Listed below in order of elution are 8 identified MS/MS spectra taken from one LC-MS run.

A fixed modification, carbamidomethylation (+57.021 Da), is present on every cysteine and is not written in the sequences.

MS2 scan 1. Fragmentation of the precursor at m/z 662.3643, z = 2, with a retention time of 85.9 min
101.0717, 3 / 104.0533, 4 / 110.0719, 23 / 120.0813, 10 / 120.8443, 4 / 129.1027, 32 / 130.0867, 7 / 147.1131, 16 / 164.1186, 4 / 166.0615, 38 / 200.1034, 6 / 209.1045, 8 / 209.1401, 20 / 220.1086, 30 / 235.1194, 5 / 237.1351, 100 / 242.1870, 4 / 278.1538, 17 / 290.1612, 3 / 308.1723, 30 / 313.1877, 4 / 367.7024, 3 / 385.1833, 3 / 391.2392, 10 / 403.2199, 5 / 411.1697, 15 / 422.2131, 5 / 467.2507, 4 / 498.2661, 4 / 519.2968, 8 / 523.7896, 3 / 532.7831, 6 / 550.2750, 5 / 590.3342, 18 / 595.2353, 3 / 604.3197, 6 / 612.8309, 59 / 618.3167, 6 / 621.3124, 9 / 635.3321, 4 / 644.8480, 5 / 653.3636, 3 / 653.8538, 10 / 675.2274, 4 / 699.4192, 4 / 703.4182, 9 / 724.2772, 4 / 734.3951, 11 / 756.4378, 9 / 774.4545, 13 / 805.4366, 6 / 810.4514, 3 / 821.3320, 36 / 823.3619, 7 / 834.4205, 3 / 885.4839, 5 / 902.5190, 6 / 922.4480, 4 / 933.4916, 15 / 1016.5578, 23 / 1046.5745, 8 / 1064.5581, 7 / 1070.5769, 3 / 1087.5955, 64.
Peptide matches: {"VHANQAIAQLMK": "near certain, 99%"}
Mods: none; Molecular formula: C57H98N18O16S
Annotated peaks: imm Q (101.0717) | imm M (104.0533) | imm H (110.0719) | y1-18 (129.1027) | y1-17 (130.0867) | y1 (147.1131) | internal QA (200.1034) | internal HA (209.1045) | a2 (209.1401) | b2 (237.1351) | y2 (278.1538) | b3-18 (290.1612) | b3 (308.1723) | internal QAI (313.1877) | b7^2 (367.7024) | internal ANQA (385.1833) | y3 (391.2392) | b8^2 (403.2199) | b4 (422.2131) | b9^2 (467.2507) | y4 (519.2968) | b10^2 (523.7896) | b5 (550.2750) | y5 (590.3342) | y11-17^2 (604.3197) | y11^2 (612.8309) | b6 (621.3124) | p-18^2 (653.3636) | p-17^2 (653.8538) | y6 (703.4182) | b7 (734.3951) | y7 (774.4545) | b8 (805.4366) | y8-17 (885.4839) | y8 (902.5190) | b9 (933.4916) | y9 (1016.5578) | b10 (1046.5745) | y10-17 (1070.5769) | y10 (1087.5955)

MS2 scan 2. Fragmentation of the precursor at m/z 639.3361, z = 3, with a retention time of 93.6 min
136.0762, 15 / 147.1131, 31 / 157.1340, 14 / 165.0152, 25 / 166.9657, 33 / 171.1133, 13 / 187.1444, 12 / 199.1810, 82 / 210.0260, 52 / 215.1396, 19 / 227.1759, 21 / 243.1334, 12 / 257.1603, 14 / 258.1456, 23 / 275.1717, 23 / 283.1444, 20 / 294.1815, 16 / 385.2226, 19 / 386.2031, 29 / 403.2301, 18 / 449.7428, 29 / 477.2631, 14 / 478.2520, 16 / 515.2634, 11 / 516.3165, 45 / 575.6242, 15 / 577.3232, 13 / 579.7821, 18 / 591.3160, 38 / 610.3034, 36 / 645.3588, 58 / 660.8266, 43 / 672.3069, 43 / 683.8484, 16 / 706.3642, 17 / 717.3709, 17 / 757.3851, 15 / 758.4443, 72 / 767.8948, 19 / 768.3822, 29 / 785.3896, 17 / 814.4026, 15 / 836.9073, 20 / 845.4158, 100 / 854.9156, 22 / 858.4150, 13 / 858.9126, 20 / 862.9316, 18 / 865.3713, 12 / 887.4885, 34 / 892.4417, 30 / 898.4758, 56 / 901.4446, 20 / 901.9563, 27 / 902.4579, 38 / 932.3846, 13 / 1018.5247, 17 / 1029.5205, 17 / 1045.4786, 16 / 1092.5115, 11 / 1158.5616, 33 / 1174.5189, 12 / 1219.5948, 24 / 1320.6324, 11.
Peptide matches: {"LLGRQQSDMELEIQQK": "near certain, 99%"}
Mods: none; Molecular formula: C80H138N24O28S
Annotated peaks: y1 (147.1131) | internal LG (171.1133) | a2 (199.1810) | internal EL-28 (215.1396) | b2 (227.1759) | internal EL (243.1334) | y2-18 (257.1603) | y2-17 (258.1456) | y2 (275.1717) | y3-18 (385.2226) | y3-17 (386.2031) | y3 (403.2301) | b8^2 (449.7428) | b9^2 (515.2634) | y4 (516.3165) | b10^2 (579.7821) | y5 (645.3588) | b13^2 (757.3851) | y6 (758.4443) | y14-17^2 (836.9073) | y14^2 (845.4158) | y7 (887.4885) | b8 (898.4758) | y15^2 (901.9563) | y15^2 iso1 (902.4579) | y8 (1018.5247) | b9 (1029.5205) | b10 (1158.5616)

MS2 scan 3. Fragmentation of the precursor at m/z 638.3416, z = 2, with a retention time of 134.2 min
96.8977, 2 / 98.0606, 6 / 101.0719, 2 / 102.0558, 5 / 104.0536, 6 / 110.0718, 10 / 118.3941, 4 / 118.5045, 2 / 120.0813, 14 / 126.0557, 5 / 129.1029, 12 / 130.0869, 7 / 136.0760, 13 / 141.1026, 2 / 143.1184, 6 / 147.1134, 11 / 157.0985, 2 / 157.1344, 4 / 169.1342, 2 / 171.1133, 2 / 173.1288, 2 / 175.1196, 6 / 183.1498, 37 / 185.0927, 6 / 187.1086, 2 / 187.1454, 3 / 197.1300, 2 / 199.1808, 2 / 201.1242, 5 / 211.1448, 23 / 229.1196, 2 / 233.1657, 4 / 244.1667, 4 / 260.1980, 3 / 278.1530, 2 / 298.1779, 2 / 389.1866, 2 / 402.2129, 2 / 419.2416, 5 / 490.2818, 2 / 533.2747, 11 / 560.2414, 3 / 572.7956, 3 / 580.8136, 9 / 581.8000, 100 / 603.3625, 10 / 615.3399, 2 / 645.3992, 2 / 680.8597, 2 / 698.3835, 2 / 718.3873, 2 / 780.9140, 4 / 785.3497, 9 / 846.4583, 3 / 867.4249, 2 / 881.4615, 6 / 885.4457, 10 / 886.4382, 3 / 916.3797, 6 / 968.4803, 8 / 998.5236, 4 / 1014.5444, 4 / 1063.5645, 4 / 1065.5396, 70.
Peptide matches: {"LPPSYDLAPFR": "near certain, 99%"}
Mods: none; Molecular formula: C61H90N14O16
Annotated peaks: imm F (120.0813) | imm Y (136.0760) | internal PS-28 (157.0985) | y1 (175.1196) | a2 (183.1498) | internal PS (185.0927) | internal DL-28 (201.1242) | b2 (211.1448) | internal DL (229.1196) | y3-17 (402.2129) | y3 (419.2416) | y4 (490.2818) | y9^2 (533.2747) | y10-18^2 (572.7956) | y10^2 (581.8000) | y5 (603.3625) | y6 (718.3873) | y7 (881.4615) | y8 (968.4803) | y9 (1065.5396)

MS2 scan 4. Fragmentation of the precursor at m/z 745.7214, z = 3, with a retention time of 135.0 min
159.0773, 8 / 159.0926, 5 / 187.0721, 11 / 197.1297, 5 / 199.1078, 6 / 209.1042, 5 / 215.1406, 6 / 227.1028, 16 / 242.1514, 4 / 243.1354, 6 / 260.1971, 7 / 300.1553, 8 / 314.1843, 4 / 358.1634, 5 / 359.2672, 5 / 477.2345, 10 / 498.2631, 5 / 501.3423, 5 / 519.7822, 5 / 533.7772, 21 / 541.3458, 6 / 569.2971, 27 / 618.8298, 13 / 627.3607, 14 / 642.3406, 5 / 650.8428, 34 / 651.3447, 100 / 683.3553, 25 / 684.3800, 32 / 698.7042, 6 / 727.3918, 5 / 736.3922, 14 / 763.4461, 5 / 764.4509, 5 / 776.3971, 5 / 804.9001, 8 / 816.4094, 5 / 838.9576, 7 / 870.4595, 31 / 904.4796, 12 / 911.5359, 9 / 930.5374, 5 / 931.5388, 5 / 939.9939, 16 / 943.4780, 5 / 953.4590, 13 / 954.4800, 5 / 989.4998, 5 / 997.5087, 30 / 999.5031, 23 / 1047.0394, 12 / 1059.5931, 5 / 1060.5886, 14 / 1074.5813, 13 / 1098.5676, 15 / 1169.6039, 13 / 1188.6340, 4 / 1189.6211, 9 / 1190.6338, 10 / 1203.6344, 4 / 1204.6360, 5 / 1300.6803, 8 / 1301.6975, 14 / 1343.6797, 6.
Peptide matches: {"AAVDAMTRHLAVEWGPQNIR": "near certain, 99%"}
Mods: none; Molecular formula: C97H155N31O28S
Annotated peaks: internal DA-28 (159.0773) | imm W (159.0926) | internal DA (187.0721) | b3 (242.1514) | internal AVE (300.1553) | y5^2 (314.1843) | b9^2 (477.2345) | b10^2 (533.7772) | b11^2 (569.2971) | b12^2 (618.8298) | y5 (627.3607) | b13^2 (683.3553) | y6 (684.3800) | b14^2 (776.3971) | b15^2 (804.9001) | b8 (816.4094) | y14^2 (838.9576) | y7 (870.4595) | y15^2 (904.4796) | y16^2 (939.9939) | b9 (953.4590) | y17^2 (997.5087) | y8 (999.5031) | y18^2 (1047.0394) | y9 (1098.5676) | y10 (1169.6039)

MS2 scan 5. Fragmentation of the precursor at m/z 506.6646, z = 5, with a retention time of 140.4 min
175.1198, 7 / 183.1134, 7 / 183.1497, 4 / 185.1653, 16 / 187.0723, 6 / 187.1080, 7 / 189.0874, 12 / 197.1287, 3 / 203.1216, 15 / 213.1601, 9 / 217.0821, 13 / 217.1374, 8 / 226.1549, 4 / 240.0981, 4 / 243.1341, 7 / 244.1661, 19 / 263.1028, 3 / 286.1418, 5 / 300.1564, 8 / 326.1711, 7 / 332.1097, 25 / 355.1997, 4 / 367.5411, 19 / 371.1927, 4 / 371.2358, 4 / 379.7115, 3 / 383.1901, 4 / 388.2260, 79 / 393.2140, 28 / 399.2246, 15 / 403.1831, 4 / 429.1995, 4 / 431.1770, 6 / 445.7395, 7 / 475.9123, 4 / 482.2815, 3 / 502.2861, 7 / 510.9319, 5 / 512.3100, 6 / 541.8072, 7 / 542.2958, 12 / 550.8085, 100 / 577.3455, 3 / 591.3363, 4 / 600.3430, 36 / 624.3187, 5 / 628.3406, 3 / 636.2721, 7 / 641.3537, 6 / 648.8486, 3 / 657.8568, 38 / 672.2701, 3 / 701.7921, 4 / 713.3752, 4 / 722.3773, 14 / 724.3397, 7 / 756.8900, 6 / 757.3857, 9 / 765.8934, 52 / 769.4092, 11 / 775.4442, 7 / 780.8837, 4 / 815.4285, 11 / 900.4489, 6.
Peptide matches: {"IVGELEQMVSEDVPLDHRVHAR": "near certain, 99%"}
Mods: none; Molecular formula: C108H177N33O35S
Annotated peaks: y1 (175.1198) | a2 (185.1653) | internal GE (187.0723) | internal VS (187.1080) | internal SE-28 (189.0874) | internal VP (197.1287) | b2 (213.1601) | internal SE (217.0821) | internal EL (243.1341) | internal VGE (286.1418) | internal GEL (300.1564) | internal PLD (326.1711) | internal SED (332.1097) | y9^3 (367.5411) | internal LEQ (371.1927) | y6-17^2 (379.7115) | y6^2 (388.2260) | b4 (399.2246) | internal GELE (429.1995) | internal VSED (431.1770) | y7^2 (445.7395) | y4 (482.2815) | y8^2 (502.2861) | y13^3 (510.9319) | b5 (512.3100) | y9-18^2 (541.8072) | y9-17^2 (542.2958) | y9^2 (550.8085) | y10-18^2 (591.3363) | y10^2 (600.3430) | b6 (641.3537) | y11-18^2 (648.8486) | y11^2 (657.8568) | y12-18^2 (713.3752) | y12^2 (722.3773) | y13-18^2 (756.8900) | y13-17^2 (757.3857) | y13^2 (765.8934) | b7 (769.4092) | y6 (775.4442) | y14^2 (815.4285) | b8 (900.4489)

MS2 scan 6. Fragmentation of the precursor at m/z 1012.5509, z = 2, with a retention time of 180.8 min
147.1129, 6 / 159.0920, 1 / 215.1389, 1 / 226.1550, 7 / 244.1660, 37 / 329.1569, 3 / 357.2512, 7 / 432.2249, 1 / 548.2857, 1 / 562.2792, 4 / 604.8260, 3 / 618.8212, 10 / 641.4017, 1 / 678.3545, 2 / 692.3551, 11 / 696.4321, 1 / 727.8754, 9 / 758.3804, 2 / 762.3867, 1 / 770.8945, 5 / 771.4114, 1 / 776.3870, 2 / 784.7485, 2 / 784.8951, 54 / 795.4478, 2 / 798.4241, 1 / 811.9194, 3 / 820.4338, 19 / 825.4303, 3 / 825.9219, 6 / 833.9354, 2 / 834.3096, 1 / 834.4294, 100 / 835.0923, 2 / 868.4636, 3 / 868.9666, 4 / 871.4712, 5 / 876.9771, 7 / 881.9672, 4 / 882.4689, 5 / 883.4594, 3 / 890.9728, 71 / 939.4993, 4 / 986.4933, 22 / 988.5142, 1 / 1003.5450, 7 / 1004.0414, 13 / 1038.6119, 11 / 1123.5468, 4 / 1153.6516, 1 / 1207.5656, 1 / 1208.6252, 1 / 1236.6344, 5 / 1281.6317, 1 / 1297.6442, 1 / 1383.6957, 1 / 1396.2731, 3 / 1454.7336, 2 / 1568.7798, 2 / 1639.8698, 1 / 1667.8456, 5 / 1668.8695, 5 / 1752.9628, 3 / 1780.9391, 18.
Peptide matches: {"GRDSTQLLDHLFANVIPK": "near certain, 99%"}
Mods: none; Molecular formula: C90H146N26O27
Annotated peaks: y1 (147.1129) | y2-18 (226.1550) | y2 (244.1660) | b3 (329.1569) | y3 (357.2512) | internal FANV (432.2249) | b10^2 (562.2792) | b11^2 (618.8212) | y6 (641.4017) | b12^2 (692.3551) | b13^2 (727.8754) | b7 (758.3804) | b14-17^2 (776.3870) | b14^2 (784.8951) | b15-18^2 (825.4303) | b15-17^2 (825.9219) | b15^2 (834.4294) | b8 (871.4712) | b16-18^2 (881.9672) | b16-18^2 iso1 (882.4689) | b16^2 (890.9728) | b17^2 (939.4993) | b9 (986.4933) | p-18^2 (1003.5450) | p-17^2 (1004.0414) | y9 (1038.6119) | b10 (1123.5468) | b11 (1236.6344) | b12 (1383.6957) | b13 (1454.7336) | b14 (1568.7798) | b15 (1667.8456) | b16 (1780.9391)

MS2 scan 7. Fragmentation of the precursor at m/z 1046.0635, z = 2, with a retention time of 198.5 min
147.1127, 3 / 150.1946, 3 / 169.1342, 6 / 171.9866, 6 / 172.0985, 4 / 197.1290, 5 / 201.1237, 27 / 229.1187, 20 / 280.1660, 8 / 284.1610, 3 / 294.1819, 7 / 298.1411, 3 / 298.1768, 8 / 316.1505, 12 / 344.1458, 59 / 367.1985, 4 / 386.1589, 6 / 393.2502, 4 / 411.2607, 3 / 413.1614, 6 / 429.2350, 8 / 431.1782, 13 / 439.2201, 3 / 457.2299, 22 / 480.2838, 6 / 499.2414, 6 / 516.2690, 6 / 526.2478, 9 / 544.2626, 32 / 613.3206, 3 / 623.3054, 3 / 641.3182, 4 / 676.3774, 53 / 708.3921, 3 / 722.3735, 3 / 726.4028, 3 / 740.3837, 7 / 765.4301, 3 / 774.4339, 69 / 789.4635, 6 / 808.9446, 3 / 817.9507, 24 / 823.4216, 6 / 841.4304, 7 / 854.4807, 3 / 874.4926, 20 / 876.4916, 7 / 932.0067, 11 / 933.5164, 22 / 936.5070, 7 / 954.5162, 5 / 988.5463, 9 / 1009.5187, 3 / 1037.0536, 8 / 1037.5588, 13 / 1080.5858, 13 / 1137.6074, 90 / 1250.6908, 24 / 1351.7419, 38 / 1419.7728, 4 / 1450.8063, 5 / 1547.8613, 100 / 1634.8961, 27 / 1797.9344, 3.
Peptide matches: {"DIDLSPVTIGFGSIPREFK": "near certain, 99%"}
Mods: none; Molecular formula: C96H151N23O29
Annotated peaks: y1 (147.1127) | internal PV-28 (169.1342) | internal PV (197.1290) | a2 (201.1237) | b2 (229.1187) | internal LSP-18 (280.1660) | internal SPV (284.1610) | y2 (294.1819) | internal LSP (298.1768) | a3 (316.1505) | b3 (344.1458) | internal PVTI (411.2607) | a4 (429.2350) | b4-18 (439.2201) | b4 (457.2299) | a5 (516.2690) | b5-18 (526.2478) | b5 (544.2626) | a6 (613.3206) | b6-18 (623.3054) | b6 (641.3182) | y5 (676.3774) | b7-18 (722.3735) | b7 (740.3837) | y14-18^2 (765.4301) | y14^2 (774.4339) | y6 (789.4635) | y15-18^2 (808.9446) | y15^2 (817.9507) | b8-18 (823.4216) | b8 (841.4304) | y16^2 (874.4926) | y7 (876.4916) | y17^2 (932.0067) | y8 (933.5164) | b9-18 (936.5070) | b9 (954.5162) | y18^2 (988.5463) | p-18^2 (1037.0536) | p-18^2 iso1 (1037.5588) | y9 (1080.5858) | y10 (1137.6074) | y11 (1250.6908) | y12 (1351.7419) | y13 (1450.8063) | y14 (1547.8613) | y15 (1634.8961) | b17 (1797.9344)

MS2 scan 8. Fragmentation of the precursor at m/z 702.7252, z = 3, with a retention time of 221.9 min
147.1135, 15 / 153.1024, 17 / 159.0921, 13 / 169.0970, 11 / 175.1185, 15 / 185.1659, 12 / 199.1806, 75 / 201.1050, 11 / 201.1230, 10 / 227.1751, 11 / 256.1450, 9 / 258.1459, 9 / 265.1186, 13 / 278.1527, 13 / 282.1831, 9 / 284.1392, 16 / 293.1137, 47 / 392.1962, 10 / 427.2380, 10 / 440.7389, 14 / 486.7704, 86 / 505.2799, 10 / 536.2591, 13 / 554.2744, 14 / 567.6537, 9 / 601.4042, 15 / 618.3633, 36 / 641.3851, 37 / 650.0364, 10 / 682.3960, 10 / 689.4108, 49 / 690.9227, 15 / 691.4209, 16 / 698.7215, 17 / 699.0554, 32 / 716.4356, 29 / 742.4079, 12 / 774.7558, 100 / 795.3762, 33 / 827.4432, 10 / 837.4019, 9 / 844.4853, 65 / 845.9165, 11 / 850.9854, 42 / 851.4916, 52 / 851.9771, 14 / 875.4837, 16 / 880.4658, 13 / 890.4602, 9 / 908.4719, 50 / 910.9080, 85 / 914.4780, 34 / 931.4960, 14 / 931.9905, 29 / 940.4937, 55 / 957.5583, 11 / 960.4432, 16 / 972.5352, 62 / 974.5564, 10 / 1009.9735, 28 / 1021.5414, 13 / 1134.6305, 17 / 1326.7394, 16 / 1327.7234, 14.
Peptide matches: {"LLPAFHTPSGIPWALLNMK": "near certain, 99%"}
Mods: none; Molecular formula: C101H156N24O23S
Annotated peaks: y1 (147.1135) | imm W (159.0921) | a2 (199.1806) | b2 (227.1751) | internal SGI (258.1459) | y2 (278.1527) | internal LPA (282.1831) | y3 (392.1962) | y8^2 (486.7704) | y4 (505.2799) | internal PAFHT (554.2744) | y5 (618.3633) | y7 (875.4837) | y17-18^2 (931.4960) | y17-17^2 (931.9905) | y17^2 (940.4937) | y8 (972.5352) | b10 (1021.5414) | b11 (1134.6305) | y12 (1326.7394)

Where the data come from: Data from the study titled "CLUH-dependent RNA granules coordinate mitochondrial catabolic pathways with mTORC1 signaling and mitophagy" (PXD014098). The sample under study is from Mus musculus. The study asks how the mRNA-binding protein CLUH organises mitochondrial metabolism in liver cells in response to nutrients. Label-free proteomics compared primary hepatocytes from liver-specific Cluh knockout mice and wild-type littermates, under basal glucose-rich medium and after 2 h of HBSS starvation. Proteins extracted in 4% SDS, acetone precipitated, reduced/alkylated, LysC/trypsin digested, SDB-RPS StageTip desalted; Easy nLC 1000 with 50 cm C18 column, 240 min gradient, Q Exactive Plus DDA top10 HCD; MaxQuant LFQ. Protease: trypsin. Fragment ions were generated by HCD.